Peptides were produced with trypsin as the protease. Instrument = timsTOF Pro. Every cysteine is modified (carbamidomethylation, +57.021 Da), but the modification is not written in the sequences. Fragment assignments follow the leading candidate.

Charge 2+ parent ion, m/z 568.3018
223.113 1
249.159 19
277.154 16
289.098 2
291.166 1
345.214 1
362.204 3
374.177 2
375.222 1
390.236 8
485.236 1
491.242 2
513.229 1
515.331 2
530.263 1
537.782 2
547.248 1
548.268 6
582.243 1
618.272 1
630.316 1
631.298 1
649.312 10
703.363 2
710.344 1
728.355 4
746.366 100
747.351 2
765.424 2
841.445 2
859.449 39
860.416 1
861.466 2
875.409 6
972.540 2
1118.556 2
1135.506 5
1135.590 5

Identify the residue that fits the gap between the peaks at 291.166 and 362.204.
Between the peaks lies a gap of 71.038, matching alanine (A), for which the residue mass is 71.037.

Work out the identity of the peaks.
291.17 y3 +GSK, 362.20 y4 +A, 491.24 y5 +E, 548.27 y6 +G, 649.31 y7 +T, 746.37 y8 +P, 859.45 y9 +L, 972.54 y10 +I, 277.15 b2 +YI, 390.24 b3 +L, 530.26 y6-H2O, 631.30 y7-H2O, 728.36 y8-H2O, 841.45 y9-H2O, 249.16 a2, 1135.59 p, 513.23 int PTGEAG

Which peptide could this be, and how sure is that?
YILPTGEAGSK (99%)